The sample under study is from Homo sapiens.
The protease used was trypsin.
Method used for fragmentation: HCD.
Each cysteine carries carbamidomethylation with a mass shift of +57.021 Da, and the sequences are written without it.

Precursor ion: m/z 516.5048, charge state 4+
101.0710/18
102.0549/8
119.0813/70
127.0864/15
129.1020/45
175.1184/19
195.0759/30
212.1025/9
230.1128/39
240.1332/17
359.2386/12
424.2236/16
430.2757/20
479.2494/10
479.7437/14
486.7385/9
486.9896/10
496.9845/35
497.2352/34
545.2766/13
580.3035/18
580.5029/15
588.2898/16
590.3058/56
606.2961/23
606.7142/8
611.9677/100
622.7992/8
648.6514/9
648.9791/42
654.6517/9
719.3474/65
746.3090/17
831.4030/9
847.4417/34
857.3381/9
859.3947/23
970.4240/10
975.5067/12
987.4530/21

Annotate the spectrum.
101.0710 is immonium Q | 102.0549 is immonium E | 175.1184 is y1 | 212.1025 is b2-H2O | 230.1128 is b2 | 359.2386 is y3 | 424.2236 is y7 2+ | 430.2757 is y4 | 479.2494 is y8-H2O 2+ | 479.7437 is y8-NH3 2+ | 545.2766 is y13 3+ | 588.2898 is y14 3+ | 590.3058 is y5 | 611.9677 is y15 3+ | 654.6517 is y16 3+ | 719.3474 is y6 | 847.4417 is y7 | 975.5067 is y8

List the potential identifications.
1. TQAEEREMIQKECAAIR (99%)

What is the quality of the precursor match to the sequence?
The m/z should be 516.5057 in theory, so the error is -1.7 ppm.

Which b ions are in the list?
b2.